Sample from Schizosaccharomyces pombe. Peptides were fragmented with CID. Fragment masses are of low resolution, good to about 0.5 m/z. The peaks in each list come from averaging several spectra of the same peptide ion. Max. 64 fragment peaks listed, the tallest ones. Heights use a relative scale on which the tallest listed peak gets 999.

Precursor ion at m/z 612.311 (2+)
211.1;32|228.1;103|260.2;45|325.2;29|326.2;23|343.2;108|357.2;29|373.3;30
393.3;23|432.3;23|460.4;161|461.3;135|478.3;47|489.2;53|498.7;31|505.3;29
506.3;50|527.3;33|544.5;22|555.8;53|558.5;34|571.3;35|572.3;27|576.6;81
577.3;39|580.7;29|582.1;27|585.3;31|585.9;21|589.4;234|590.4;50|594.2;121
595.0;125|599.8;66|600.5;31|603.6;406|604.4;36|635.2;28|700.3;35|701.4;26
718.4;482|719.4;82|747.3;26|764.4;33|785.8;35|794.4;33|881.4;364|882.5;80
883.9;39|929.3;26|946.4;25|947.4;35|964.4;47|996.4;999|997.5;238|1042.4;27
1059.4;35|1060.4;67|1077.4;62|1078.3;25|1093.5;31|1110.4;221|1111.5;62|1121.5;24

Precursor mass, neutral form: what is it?
Multiplying (m/z − 1.00728) by 2 gives a neutral mass of 1222.607 Da.

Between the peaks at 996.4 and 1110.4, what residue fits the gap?
It works out to 114.0, which fits asparagine (N) (residue mass 114.0).

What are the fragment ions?
y2 260.2; y3 373.3; y4 460.4; y5 589.4; y6 718.4; y7 881.4; y8 996.4; y9 1110.4; b2 228.1; b3 343.2; b4 506.3; b5 635.2; b6 764.4; b8 964.4; b9 1077.4; y5-H2O 571.3; y6-H2O 700.3; y9-NH3 1093.5; b2-NH3 211.1; b3-H2O 325.2; b4-NH3 489.2; b6-NH3 747.3; b8-H2O 946.4; b8-NH3 947.4; b9-H2O 1059.4; b9-NH3 1060.4; a4 478.3; parent-H2O++ 603.6; y5 M+1 590.4; y6 M+1 719.4; y7 M+1 882.5; y8 M+1 997.5; b9 M+1 1078.3; y9 M+1 1111.5

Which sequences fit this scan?
  INDYEESLLK, probability 99%

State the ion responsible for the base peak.
The peak at m/z 996.4 belongs to y8, i.e. the last 8 residues (DYEESLLK), charge 1+.